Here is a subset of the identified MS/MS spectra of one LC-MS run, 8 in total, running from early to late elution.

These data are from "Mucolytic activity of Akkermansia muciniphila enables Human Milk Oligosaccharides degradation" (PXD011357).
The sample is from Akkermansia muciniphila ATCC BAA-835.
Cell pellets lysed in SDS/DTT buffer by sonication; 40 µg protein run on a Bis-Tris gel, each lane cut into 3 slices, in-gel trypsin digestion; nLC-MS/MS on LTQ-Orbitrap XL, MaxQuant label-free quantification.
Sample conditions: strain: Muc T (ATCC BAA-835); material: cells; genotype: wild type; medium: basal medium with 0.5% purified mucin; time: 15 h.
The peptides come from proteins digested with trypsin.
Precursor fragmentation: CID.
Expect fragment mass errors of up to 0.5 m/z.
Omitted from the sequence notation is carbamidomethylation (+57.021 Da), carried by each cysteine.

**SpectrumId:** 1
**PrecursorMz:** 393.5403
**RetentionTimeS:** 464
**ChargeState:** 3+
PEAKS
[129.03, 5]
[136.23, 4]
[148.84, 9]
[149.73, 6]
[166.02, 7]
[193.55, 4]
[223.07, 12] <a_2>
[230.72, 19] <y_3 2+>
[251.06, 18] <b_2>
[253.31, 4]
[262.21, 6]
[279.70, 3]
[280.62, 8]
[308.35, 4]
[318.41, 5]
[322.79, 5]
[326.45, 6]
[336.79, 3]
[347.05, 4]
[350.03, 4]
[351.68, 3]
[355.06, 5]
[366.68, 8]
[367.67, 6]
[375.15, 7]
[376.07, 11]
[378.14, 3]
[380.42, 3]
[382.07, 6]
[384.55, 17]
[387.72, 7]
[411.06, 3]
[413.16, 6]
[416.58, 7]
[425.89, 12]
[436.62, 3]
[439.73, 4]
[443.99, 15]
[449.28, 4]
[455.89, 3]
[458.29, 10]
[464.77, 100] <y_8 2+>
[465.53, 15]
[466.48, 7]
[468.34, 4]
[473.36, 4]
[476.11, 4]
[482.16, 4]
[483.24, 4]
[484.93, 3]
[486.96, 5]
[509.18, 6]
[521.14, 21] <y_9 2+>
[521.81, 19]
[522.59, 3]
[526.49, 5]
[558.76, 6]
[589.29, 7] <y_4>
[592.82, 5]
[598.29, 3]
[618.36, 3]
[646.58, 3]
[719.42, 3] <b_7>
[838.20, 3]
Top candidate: HIGPQGEERR [almost certain, 99%]
Theoretical neutral mass: 1177.5952 Da | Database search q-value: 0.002

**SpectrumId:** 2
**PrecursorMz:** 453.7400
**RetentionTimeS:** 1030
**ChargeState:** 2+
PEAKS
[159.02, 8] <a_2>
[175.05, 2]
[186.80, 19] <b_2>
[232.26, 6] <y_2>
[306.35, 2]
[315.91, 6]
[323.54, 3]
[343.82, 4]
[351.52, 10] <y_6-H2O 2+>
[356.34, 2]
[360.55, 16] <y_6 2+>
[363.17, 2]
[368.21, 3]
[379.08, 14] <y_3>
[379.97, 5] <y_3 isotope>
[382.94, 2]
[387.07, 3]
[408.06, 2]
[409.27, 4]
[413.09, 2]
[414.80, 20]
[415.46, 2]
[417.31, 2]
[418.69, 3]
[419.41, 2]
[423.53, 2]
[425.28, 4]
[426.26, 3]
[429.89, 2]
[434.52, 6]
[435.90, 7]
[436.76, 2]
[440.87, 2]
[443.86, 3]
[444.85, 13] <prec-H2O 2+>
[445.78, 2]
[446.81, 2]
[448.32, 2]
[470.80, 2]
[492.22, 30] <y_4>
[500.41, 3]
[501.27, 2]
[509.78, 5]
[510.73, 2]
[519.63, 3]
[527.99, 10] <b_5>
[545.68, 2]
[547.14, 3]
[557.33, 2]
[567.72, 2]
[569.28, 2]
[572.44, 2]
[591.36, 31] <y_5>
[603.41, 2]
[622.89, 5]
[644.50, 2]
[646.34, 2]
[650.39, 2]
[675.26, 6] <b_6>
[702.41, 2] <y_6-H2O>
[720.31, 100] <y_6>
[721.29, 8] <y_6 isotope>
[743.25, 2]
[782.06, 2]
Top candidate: SVEVLM[Oxidation]GR [almost certain, 99%]
Theoretical neutral mass: 905.4641 Da | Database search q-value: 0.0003

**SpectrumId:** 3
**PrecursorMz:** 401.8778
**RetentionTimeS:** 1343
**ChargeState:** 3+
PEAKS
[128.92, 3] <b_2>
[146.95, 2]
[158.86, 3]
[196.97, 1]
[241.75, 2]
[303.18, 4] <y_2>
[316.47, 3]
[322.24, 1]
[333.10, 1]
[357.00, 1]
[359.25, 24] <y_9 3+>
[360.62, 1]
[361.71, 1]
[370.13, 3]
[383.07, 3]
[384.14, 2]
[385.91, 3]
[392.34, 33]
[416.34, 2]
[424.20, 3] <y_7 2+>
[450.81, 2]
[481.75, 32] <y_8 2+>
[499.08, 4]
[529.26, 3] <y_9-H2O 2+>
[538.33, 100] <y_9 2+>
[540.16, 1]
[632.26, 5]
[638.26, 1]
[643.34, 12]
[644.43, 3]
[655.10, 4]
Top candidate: GALDCLGVDKR [highly likely, 90%]
Theoretical neutral mass: 1202.6078 Da | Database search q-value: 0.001

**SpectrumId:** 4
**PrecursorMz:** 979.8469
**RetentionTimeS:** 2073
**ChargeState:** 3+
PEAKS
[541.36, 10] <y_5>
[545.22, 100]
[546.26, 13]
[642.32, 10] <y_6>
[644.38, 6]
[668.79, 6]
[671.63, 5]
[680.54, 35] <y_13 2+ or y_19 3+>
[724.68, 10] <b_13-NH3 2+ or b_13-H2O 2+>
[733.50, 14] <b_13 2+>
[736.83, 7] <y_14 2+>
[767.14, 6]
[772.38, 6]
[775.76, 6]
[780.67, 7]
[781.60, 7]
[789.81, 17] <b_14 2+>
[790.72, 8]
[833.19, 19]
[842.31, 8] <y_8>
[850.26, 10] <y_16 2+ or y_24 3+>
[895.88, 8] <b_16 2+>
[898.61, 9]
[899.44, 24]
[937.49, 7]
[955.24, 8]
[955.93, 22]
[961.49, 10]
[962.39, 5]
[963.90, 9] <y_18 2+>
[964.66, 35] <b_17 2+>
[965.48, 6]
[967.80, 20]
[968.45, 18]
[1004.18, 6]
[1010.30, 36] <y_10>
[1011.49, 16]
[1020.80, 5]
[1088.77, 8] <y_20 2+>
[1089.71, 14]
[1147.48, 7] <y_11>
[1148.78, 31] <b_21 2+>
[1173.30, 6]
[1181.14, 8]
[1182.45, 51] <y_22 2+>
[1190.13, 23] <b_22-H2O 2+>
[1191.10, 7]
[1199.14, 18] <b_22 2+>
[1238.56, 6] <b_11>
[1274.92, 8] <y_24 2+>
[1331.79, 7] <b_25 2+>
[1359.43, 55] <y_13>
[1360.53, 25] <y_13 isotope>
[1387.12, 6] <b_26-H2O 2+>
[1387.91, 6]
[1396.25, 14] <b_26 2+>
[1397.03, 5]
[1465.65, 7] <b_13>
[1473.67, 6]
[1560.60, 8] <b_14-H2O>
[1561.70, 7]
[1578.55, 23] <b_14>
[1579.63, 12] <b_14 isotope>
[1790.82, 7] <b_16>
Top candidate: EIFGKGEHLNLNILPDHPAAETPPAEK [almost certain, 99%]
Theoretical neutral mass: 2936.5032 Da | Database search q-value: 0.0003

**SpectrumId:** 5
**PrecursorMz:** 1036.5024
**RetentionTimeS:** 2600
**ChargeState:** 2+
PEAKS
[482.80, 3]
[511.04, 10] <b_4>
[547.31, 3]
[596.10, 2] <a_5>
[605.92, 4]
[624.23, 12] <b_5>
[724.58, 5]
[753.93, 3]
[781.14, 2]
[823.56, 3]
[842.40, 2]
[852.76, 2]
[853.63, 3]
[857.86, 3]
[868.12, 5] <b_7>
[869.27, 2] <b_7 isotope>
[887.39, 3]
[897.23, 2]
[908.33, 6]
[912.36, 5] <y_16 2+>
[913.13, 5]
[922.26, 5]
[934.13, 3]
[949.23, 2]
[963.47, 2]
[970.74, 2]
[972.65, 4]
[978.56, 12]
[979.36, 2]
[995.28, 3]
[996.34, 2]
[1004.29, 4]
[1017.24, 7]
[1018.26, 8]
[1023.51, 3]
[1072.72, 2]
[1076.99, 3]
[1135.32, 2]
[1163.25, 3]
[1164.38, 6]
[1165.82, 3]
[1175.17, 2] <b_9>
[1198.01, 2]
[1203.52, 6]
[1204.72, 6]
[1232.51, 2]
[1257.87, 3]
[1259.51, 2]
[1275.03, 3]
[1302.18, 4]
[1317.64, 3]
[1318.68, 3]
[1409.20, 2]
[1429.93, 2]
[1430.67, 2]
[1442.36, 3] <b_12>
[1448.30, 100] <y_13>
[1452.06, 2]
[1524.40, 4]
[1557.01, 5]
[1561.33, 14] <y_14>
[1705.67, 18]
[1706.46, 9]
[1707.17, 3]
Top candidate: TM[Oxidation]YVIPFCM[Oxidation]GPLDSPLAK [highly likely, 90%]
Theoretical neutral mass: 2070.9828 Da | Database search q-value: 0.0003

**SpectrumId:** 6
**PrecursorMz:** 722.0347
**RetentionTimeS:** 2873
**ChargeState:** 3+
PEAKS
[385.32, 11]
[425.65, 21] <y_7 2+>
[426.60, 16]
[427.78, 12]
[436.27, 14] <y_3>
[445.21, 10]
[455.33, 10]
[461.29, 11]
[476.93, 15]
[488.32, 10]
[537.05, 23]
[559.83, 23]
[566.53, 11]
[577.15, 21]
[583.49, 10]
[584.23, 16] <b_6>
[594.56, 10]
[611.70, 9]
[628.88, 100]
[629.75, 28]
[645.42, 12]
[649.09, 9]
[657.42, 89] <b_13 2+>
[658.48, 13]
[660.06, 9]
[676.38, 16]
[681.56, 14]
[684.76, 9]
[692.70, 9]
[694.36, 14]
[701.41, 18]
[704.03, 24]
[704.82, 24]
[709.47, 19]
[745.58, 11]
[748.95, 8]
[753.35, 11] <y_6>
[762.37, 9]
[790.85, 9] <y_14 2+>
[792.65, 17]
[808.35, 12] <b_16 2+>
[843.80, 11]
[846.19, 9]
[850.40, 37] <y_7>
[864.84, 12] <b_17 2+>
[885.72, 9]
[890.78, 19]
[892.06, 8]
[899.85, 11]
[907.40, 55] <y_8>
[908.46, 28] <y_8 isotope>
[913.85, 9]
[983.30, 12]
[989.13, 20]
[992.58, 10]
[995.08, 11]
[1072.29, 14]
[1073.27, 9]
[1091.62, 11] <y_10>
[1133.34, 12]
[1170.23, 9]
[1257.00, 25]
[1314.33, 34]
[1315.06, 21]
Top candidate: IGQDAVCSLEIAGPGFINFR [highly likely, 90%]
Theoretical neutral mass: 2163.0783 Da | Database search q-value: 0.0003

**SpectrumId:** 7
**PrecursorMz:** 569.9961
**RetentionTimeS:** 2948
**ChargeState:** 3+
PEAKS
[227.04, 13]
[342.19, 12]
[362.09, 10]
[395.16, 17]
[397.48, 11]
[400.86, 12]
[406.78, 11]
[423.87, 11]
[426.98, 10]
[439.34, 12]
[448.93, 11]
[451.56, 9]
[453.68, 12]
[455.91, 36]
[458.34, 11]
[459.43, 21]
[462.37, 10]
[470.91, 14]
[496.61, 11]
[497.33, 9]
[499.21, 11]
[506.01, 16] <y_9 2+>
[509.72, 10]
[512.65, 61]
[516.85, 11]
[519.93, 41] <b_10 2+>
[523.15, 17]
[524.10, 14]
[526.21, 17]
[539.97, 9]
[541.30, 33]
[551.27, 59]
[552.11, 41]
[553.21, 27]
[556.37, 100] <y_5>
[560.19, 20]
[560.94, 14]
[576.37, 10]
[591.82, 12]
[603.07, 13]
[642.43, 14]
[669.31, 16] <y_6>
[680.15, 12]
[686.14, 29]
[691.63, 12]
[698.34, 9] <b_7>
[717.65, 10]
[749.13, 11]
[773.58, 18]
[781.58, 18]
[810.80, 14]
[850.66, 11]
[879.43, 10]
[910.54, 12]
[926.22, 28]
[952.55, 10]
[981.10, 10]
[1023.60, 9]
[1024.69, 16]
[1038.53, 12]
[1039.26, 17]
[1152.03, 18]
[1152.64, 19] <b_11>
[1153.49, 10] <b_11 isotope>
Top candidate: ANQIGTLLDILPGQVR [highly likely, 90%]
Theoretical neutral mass: 1706.9679 Da | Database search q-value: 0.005

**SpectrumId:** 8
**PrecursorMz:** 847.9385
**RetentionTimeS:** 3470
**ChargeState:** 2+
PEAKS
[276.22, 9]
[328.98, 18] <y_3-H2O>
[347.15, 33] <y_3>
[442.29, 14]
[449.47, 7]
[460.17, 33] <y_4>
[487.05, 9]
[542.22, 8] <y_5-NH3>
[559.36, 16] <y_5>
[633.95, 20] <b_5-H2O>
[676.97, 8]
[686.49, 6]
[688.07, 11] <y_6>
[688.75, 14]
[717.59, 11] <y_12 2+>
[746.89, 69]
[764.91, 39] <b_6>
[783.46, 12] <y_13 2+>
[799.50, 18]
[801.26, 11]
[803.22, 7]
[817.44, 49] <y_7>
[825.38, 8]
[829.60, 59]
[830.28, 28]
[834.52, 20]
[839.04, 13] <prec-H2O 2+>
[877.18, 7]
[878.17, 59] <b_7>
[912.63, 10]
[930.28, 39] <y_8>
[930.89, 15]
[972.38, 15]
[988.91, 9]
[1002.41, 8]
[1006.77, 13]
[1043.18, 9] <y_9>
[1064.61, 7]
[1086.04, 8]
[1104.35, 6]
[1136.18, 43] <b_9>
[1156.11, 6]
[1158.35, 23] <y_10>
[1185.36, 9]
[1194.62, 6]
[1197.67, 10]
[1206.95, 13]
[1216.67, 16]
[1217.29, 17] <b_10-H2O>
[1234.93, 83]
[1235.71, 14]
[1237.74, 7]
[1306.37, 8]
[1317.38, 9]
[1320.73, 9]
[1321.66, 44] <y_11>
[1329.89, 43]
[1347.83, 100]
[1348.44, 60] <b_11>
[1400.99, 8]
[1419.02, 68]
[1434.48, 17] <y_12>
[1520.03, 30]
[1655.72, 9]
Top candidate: EMIYDILEEVIATR [almost certain, 99%]
Theoretical neutral mass: 1693.8597 Da | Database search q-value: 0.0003